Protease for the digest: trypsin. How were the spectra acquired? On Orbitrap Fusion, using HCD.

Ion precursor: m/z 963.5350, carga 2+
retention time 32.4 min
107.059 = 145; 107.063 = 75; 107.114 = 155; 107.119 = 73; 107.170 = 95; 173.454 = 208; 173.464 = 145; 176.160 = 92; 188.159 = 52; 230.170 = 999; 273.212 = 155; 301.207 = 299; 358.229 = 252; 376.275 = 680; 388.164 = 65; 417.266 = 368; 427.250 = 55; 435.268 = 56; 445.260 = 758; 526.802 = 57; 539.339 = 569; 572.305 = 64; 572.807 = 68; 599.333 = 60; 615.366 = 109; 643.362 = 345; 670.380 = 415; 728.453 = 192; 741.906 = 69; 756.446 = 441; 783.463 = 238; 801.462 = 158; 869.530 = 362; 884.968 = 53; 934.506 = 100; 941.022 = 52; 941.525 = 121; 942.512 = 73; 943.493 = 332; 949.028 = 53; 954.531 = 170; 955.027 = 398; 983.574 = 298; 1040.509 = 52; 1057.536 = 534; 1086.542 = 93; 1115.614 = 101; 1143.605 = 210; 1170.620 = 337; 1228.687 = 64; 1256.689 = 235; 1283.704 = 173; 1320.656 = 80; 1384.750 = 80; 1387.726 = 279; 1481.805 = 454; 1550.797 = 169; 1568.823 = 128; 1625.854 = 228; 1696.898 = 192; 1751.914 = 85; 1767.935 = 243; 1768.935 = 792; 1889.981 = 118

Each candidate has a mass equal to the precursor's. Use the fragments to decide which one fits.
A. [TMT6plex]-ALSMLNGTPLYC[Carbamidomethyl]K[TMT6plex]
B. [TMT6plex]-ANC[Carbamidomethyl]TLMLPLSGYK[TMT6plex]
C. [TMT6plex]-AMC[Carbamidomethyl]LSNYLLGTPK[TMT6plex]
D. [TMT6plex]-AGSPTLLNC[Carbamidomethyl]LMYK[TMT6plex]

Answer: D

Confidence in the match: 99%
Fragment matches: whole tag = 230.170; a1 = 273.212; b1 = 301.207; b2 = 358.229; y1 = 376.275; int(LNC[Carbamidomethyl]) = 388.164; a3 = 417.266; b3-H2O = 427.250; b3 = 445.260; y2 = 539.339; a5 = 615.366; b5 = 643.362; y3 = 670.380; a6 = 728.453; b6 = 756.446; y4 = 783.463; b7 = 869.530; y5 = 943.493; precursor-H2O++ = 954.531; precursor-NH3++ = 955.027; b8 = 983.574; y6-NH3 = 1040.509; y6 = 1057.536; a9 = 1115.614; b9 = 1143.605; y7 = 1170.620; a10 = 1228.687; b10 = 1256.689; y8 = 1283.704; y9 = 1384.750; b11 = 1387.726; y10 = 1481.805; b12 = 1550.797; y11 = 1568.823; y12 = 1625.854